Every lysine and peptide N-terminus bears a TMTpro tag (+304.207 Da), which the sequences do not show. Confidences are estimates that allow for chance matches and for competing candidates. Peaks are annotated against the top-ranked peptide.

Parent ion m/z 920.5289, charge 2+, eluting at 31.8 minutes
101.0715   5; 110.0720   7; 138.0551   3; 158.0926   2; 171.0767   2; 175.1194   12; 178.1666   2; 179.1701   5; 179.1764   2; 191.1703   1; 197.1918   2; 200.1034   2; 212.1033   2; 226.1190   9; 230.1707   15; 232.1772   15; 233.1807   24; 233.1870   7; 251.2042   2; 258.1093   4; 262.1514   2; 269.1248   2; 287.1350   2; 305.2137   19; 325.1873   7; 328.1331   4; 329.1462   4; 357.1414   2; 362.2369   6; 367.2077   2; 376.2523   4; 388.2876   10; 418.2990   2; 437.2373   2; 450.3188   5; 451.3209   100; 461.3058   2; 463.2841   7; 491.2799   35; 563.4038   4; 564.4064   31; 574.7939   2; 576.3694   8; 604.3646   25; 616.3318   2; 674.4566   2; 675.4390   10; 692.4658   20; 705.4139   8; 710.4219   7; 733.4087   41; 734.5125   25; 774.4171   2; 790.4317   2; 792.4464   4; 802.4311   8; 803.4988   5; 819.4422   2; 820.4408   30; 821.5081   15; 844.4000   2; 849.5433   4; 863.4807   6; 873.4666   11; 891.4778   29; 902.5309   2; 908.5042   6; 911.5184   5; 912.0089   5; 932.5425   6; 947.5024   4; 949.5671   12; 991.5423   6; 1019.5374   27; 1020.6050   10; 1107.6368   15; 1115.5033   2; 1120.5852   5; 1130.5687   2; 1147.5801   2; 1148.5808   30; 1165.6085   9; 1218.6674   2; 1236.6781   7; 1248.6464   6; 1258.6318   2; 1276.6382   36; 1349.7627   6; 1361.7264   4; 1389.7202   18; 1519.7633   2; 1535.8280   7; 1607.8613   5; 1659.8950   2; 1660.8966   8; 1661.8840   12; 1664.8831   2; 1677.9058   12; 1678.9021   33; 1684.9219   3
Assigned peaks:
ion	m/z
y1 +K	451.3209
y2 +I	564.4064
y3 +Q	692.4658
y4 +E	821.5081
y5 +Q	949.5671
y6 +A	1020.6050
y7 +S	1107.6368
y8 +E	1236.6781
y9 +L	1349.7627
b1 +G	362.2369
b2 +E	491.2799
b3 +L	604.3646
b4 +E	733.4087
b5 +S	820.4408
b6 +A	891.4778
b7 +Q	1019.5374
b8 +E	1148.5808
b9 +Q	1276.6382
b10 +I	1389.7202
y3-18	674.4566
y3-17	675.4390
y4-18	803.4988
y5-17	932.5425
y8-18	1218.6674
b5-18	802.4311
b6-18	873.4666
b8-18	1130.5687
b9-18	1258.6318
a2	463.2841
a3	576.3694
a4	705.4139
a5	792.4464
a6	863.4807
a7	991.5423
a8	1120.5852
a9	1248.6464
a10	1361.7264
prec-18^2	911.5184
prec-17^2	912.0089
internal AQ	200.1034
internal QE	258.1093
internal SAQ-18	269.1248
internal SAQ	287.1350
internal AQE	329.1462
Imm-Q	101.0715
cleaved tag	305.2137
Leading candidate: GELESAQEQIK, fairly high
Formula: C67[13C]14H136N16[15N]4O27; Precursor mass error: +10.7 ppm; Share of listed intensity explained: 67%; Backbone bonds with an ion: 10 of 10; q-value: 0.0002; Organism: Mus musculus; Order not shown by the fragments: none

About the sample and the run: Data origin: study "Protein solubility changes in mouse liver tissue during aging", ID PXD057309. The sample material stems from Mus musculus. Recorded for this sample: run type: fraction series; material: liver; fraction: 22. The protein sample was treated with trypsin for digestion. MS instrument: Orbitrap Exploris 480 | fragmentation: HCD.